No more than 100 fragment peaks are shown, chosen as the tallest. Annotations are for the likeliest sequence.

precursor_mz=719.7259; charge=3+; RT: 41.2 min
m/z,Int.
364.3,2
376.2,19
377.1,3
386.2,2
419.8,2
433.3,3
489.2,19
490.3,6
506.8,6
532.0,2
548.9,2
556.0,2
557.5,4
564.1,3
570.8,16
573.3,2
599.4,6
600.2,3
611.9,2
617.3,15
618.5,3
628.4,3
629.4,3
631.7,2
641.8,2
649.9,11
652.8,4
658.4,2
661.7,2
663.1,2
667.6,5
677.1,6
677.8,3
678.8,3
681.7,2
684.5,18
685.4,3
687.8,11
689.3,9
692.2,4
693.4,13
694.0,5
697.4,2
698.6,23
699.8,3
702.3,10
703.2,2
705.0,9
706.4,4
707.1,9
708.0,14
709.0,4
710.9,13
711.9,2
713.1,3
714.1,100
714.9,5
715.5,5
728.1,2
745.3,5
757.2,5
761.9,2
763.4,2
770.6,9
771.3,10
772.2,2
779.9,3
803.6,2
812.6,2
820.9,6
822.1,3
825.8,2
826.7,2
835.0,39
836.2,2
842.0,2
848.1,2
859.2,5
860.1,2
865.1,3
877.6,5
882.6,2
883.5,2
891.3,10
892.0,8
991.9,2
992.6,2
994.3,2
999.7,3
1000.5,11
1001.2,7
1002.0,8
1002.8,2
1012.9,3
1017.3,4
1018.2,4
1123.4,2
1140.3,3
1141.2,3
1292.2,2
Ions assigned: {"y1": 376.2, "y1 M+1": 377.1, "y2": 489.2, "y2 M+1": 490.3, "b7(2+)": 570.8, "y8(2+)": 573.3, "y3": 617.3, "y3 M+1": 618.5, "b9(2+)": 649.9, "y10-17(2+) or y10-18(2+)": 687.8, "b10(2+)": 707.1, "y4": 745.3, "b11(2+)": 771.3, "b12(2+)": 835.0, "b13(2+)": 891.3, "y7-17": 1000.5}
Possible sequences:
- [TMT6plex]-RYGC[Carbamidomethyl]VFQGTNQQIK[TMT6plex] 99%
PTMs: a TMT 6/10/11-plex tag on the N-terminus, carbamidomethylation on C4 and a TMT 6/10/11-plex tag on K14
Calculated mass: 2156.1566 Da
Mass error: -0.4 ppm
Bond coverage: 7 of 13
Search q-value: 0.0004
Protein match: TNF receptor-associated factor 3 (Traf3, Q60803)
Position in protein: 235-248
Taxon: Mus musculus
Neutral mass: 2156.156 Da
Order taken from the database: R1-F6, G8-T9

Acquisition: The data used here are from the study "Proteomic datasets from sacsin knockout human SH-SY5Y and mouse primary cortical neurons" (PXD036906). The material is from Mus musculus. Protein digestion was performed with trypsin. Fragment ions were generated by CID. The fragment scans are low resolution (about ±0.5 m/z).